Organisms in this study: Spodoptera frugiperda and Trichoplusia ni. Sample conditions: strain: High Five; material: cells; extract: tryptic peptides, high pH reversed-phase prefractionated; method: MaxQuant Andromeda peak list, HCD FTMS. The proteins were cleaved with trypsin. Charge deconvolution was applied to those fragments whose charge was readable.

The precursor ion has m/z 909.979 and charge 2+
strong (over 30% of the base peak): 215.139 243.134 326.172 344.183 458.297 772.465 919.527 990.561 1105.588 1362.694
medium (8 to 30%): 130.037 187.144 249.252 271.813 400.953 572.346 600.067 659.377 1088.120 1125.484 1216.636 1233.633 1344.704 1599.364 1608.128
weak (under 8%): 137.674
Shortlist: {"IETIEQDAFLSNPTLK": "99%"}
Molecular formula: C81H131N19O28 | Monoisotopic mass: 1817.9411 Da | Cleavages seen: 11 of 15 | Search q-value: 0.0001 | Protein's organism: Trichoplusia ni | Order not shown by the fragments: I1-E2, P13-K16
Peak labels: 215.139 a2, 243.134 b2, 326.172 b3-H2O, 344.183 b3, 458.297 y4, 572.346 y5, 659.377 y6, 772.465 y7, 919.527 y8, 990.561 y9, 1105.588 y10, 1216.636 y11-NH3, 1233.633 y11, 1344.704 y12-H2O, 1362.694 y12